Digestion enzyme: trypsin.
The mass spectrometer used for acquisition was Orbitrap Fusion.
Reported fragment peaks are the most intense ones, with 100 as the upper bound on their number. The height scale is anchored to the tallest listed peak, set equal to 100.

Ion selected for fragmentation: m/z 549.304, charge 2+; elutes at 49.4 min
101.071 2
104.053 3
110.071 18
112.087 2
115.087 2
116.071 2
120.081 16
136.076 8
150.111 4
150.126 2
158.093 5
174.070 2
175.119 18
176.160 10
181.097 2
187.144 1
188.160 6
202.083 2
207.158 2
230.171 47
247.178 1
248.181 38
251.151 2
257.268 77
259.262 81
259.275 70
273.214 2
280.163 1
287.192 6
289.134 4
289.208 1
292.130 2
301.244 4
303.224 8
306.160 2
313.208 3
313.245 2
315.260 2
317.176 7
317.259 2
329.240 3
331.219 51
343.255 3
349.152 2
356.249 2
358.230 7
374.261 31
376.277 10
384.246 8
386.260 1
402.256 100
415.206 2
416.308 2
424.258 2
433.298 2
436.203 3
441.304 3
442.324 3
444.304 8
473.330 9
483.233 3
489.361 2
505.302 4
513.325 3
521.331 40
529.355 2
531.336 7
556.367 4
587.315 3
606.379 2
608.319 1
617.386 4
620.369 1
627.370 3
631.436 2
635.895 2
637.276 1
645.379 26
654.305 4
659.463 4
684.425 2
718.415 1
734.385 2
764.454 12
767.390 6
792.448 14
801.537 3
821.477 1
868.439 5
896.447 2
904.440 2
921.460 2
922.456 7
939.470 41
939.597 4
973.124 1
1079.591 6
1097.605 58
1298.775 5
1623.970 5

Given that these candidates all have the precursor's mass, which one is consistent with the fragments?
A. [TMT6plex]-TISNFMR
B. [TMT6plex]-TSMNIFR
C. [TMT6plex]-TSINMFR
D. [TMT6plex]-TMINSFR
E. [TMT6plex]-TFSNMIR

(A)

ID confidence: 99%
Peak labels: imm(M) (104.053); imm(R-NH3) (112.087); imm(F) (120.081); y1-NH3 (158.093); y1 (175.119); tag ion (230.171); y2-NH3 (289.134); a1 (303.224); y2 (306.160); b1 (331.219); a2 (416.308); y3-NH3 (436.203); b2 (444.304); b3-H2O (513.325); b3 (531.336); a4 (617.386); b4-H2O (627.370); y5-NH3 (637.276); b4 (645.379); y5 (654.305); a5 (764.454); y6 (767.390); b5 (792.448); parent (1097.605)